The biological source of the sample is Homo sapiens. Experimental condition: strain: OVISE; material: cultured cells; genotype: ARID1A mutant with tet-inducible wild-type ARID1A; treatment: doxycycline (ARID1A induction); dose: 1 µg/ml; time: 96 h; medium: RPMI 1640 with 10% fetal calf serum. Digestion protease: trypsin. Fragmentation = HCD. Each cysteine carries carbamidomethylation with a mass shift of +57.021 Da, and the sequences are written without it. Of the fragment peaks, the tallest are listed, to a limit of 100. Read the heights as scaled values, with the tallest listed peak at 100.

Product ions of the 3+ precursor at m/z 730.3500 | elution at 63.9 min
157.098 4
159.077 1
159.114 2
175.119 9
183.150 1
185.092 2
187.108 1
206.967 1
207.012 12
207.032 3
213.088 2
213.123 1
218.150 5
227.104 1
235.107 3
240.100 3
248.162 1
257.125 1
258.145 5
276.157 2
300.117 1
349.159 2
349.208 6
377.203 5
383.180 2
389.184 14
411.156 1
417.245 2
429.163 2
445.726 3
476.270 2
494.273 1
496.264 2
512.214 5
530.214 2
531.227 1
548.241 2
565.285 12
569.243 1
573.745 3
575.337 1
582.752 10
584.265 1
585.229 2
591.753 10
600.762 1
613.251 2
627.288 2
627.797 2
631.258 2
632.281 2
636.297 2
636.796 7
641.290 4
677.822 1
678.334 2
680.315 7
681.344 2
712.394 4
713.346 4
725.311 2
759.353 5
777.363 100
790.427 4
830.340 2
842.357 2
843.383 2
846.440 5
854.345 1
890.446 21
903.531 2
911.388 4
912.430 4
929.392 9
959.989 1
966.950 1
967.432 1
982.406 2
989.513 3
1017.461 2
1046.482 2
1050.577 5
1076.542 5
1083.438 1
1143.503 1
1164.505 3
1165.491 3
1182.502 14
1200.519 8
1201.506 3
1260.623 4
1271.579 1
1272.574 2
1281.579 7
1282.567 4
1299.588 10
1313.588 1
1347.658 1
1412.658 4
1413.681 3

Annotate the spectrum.
y2 +TK = 248.162 | y3 +T = 349.208 | y5 +SE = 565.285 | y6 +D = 680.315 | y7 +P = 777.363 | y7^2+ = 389.184 | y8 +L = 890.446 | y8^2+ = 445.726 | y9 +V = 989.513 | y10 +S = 1076.542 | y12 +PS = 1260.623 | y13 +S = 1347.658 | b2 +VG = 157.098 | b3 +T = 258.145 | b9 = 842.357 | b10 +S = 929.392 | b13 +PSS = 1200.519 | b13^2+ = 600.762 | b14 +V = 1299.588 | b15 +L = 1412.658 | y7-H2O = 759.353 | b10-H2O = 911.388 | b12-H2O^2+ = 548.241 | b13-H2O = 1182.502 | b13-H2O^2+ = 591.753 | b14-H2O = 1281.579 | b14-H2O^2+ = 641.290 | a14 = 1271.579 | internal GT = 159.077 | internal SV-CO = 159.114 | internal SP = 185.092 | internal SV = 187.108 | internal PD = 213.088 | internal PDS = 300.117 | internal PDSE = 429.163 | internal PDSETT = 631.258 | a14 13C = 1272.574

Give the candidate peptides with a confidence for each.
#1 VGTSSSGHESPSSVLPDSETTK (almost certain, 99%)

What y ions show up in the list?
y2, y3, y5, y6, y7, y8, y9, y10, y12 and y13.